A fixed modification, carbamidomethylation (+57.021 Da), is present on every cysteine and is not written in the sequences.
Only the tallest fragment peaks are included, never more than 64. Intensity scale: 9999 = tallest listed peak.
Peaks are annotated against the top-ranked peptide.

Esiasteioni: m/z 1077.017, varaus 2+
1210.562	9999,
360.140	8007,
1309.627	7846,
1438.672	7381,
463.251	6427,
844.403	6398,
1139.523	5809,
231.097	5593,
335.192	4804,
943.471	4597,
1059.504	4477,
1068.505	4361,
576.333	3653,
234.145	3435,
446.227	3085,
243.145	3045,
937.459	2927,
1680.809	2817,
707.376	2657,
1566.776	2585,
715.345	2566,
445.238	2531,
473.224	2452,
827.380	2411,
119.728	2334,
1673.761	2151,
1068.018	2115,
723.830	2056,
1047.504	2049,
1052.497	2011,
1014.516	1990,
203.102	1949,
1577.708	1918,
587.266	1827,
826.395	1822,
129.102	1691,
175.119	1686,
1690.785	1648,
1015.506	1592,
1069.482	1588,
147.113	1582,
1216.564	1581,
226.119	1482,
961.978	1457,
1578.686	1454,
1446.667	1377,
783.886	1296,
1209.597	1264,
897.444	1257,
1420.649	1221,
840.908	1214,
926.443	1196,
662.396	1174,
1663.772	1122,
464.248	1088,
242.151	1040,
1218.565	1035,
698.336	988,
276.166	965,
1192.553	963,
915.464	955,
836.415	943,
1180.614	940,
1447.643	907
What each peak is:
| m/z | ion |
|---|---|
| 147.113 | y1 |
| 234.145 | y2 |
| 335.192 | y3 |
| 463.251 | y4 |
| 576.333 | y5 |
| 707.376 | y6 |
| 836.415 | y7 |
| 937.459 | y8 |
| 1052.497 | y9 |
| 1139.523 | y10 |
| 1210.562 | y11 |
| 1309.627 | y12 |
| 1438.672 | y13 |
| 1566.776 | y14 |
| 783.886 | y14++ |
| 1680.809 | y15 |
| 840.908 | y15++ |
| 897.444 | y16++ |
| 961.978 | y17++ |
| 231.097 | b2 |
| 360.140 | b3 |
| 473.224 | b4 |
| 587.266 | b5 |
| 844.403 | b7 |
| 943.471 | b8 |
| 1014.516 | b9 |
| 1216.564 | b11 |
| 1446.667 | b13 |
| 723.830 | b13++ |
| 1577.708 | b14 |
| 1690.785 | b15 |
| 129.102 | y1-H2O |
| 445.238 | y4-H2O |
| 446.227 | y4-NH3 |
| 1192.553 | y11-H2O |
| 1420.649 | y13-H2O |
| 1663.772 | y15-NH3 |
| 698.336 | b6-NH3 |
| 826.395 | b7-H2O |
| 827.380 | b7-NH3 |
| 926.443 | b8-NH3 |
| 1673.761 | b15-NH3 |
| 203.102 | a2 |
| 1068.018 | precursor-H2O++ |
| 1068.505 | precursor-NH3++ |
| 242.151 | int. IQ |
| 243.145 | int. NK |
Peptide: TEELNKEVASN(deam)TEMIQTSK
P(correct): 0.99
Alternative assignments: -
Elemental formula: C88H149N23O37S
Theoretical neutral mass: 2152.0205 Da
Explained intensity: 84%
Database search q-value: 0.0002
Protein: KRT15 protein (KRT15, Q17QL7)
Residues: 299-317

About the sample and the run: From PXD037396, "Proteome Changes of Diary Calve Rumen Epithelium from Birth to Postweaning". Sample origin: Bos taurus. Experimental condition: strain: Holstein; material: rumen epithelium. Enzyme used for proteolysis: trypsin. Instrument used: Q Exactive HF. Fragmentation used: HCD.